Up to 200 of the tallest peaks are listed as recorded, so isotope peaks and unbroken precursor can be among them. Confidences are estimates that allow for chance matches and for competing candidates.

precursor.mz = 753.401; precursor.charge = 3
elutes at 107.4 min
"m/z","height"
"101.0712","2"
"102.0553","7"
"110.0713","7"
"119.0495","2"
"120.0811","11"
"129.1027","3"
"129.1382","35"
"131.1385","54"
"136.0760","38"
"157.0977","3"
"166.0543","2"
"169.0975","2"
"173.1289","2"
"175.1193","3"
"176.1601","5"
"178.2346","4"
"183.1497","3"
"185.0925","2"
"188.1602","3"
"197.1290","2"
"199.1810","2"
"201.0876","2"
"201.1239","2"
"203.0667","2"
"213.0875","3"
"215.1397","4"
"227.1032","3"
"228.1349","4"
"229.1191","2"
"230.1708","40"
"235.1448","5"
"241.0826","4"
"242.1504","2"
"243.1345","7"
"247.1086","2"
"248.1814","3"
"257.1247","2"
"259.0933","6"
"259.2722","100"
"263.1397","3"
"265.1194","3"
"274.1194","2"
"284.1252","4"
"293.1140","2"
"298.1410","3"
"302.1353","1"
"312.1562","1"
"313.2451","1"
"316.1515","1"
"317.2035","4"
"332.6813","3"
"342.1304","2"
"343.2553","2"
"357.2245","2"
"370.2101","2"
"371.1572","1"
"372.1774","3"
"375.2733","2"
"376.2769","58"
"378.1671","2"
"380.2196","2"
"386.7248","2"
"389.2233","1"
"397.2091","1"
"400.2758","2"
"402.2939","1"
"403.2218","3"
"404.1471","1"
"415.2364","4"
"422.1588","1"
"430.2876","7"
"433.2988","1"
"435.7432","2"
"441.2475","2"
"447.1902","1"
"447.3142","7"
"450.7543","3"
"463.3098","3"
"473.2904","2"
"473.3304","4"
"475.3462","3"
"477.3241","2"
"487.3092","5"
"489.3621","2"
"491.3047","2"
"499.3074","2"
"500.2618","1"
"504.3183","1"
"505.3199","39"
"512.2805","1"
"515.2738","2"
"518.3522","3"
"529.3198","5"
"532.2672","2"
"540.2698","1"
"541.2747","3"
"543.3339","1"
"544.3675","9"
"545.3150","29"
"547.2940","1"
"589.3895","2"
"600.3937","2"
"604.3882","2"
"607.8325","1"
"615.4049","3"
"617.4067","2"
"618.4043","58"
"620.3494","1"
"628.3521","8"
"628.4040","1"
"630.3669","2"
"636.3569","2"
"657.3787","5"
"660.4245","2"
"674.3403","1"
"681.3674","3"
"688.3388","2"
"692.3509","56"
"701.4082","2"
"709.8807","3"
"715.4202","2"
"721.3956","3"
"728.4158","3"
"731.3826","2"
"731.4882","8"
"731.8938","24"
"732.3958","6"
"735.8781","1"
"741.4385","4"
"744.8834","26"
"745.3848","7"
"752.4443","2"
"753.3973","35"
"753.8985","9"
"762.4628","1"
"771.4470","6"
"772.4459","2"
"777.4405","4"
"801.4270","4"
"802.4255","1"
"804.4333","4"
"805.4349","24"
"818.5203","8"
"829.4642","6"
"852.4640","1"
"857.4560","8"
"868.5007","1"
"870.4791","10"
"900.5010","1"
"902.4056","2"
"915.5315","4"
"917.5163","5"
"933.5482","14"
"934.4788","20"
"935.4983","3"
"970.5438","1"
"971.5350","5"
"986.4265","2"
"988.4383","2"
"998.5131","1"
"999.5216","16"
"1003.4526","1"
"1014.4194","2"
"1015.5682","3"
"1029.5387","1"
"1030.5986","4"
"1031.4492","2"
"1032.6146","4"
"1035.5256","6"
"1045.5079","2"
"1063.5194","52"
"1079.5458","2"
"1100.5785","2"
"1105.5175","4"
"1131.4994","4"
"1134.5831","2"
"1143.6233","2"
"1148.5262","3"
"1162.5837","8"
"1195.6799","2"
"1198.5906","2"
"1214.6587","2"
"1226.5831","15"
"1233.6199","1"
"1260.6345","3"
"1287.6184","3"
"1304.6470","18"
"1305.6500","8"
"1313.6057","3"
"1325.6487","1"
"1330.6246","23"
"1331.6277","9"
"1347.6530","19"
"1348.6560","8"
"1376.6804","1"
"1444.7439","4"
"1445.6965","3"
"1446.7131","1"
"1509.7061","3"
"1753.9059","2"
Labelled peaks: 376.2769 y_1 +K(tmt); 505.3199 y_2 +E; 618.4043 y_3 +L; 731.4882 y_4 +I; 818.5203 y_5 +S; 933.5482 y_6 +D; 1032.6146 y_7 +V; 1195.6799 y_8 +Y; 317.2035 b_1 +(tmt)-S; 430.2876 b_2 +L; 545.3150 b_3 +D; 692.3509 b_4 +M(ox); 805.4349 b_5 +I; 934.4788 b_6 +E; 1063.5194 b_7 +E; 1226.5831 b_8 +Y; 1325.6487 b_9 +V; 487.3092 y_2-H2O; 600.3937 y_3-H2O; 915.5315 y_6-H2O; 628.3521 b_4-CH4SO; 674.3403 b_4-H2O; 741.4385 b_5-CH4SO; 870.4791 b_6-CH4SO; 999.5216 b_7-CH4SO; 1045.5079 b_7-H2O; 1162.5837 b_8-CH4SO; 1376.6804 b_10-CH4SO; 1509.7061 b_11-H2O; 402.2939 a_2; 777.4405 a_5; 1035.5256 a_7; 1198.5906 a_8; 173.1289 internal SI-CO; 201.1239 internal SI; 203.0667 internal DS; 215.1397 internal IE-CO; 229.1191 internal LD; 235.1448 internal YV-CO; 241.0826 internal EE-H2O; 243.1345 internal IE; 259.0933 internal EE; 263.1397 internal YV; 265.1194 internal EY-CO; 284.1252 internal VDS-H2O; 293.1140 internal EY; 298.1410 internal DSI-H2O; 302.1353 internal VDS; 316.1515 internal DSI; 372.1774 internal IEE; 378.1671 internal YVD; 404.1471 internal EEY-H2O; 422.1588 internal EEY; 102.0553 Imm-E; 136.0760 Imm-Y; 230.1708 cleaved tag; 129.1382 tag reporter; 131.1385 tag reporter
First choice: (tmt)-SLDM(ox)IEEYVDSILEK(tmt) (99%)
Modifications: a TMT 6/10/11-plex tag on the N-terminus, oxidation on M4 and a TMT 6/10/11-plex tag on K15 | Monoisotopic mass: 2257.1805 Da | Bond coverage: 14 of 14 | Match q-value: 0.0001 | Protein: Agmatinase (speB, P70999) | Position in protein: 87-101 | Order not fixed by the main ion series: none

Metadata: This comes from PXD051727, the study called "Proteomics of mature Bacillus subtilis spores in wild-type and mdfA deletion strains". The sample under study is from Bacillus subtilis PY79. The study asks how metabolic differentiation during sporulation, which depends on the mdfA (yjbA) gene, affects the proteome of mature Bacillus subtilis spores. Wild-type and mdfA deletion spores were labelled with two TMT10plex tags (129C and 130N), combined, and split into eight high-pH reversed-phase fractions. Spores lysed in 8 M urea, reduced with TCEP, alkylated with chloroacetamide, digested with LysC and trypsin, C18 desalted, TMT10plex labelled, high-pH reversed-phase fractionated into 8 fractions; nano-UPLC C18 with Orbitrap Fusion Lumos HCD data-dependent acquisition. Experimental condition: strain: PY79; material: mature spores; extract: high pH reversed-phase peptide fraction; fraction: 3. Proteins were digested with trypsin.